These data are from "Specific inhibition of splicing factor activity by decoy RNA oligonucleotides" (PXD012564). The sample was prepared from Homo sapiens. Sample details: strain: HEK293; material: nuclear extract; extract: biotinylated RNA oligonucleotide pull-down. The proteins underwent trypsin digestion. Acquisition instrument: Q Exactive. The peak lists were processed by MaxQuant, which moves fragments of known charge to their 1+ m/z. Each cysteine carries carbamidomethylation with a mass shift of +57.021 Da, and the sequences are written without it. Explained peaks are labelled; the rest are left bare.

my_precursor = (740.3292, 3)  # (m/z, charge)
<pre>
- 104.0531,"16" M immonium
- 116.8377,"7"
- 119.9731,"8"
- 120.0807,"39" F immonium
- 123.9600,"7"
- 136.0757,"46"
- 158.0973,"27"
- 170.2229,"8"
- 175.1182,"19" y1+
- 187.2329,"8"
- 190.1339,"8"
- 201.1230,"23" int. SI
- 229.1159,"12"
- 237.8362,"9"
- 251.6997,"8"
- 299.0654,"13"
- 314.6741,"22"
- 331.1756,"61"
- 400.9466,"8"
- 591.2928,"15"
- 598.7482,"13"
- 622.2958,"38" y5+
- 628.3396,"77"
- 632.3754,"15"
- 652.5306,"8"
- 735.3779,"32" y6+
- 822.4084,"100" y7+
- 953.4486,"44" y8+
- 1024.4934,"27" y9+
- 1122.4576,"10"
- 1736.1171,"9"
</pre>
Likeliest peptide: DPDDDKFFQSAMSICSSLR (good)
Modifications: only the fixed ones
Error: -0.6 ppm
Precursor neutral mass: 2217.966 Da
Order taken from the database: D1-S10, C15-L18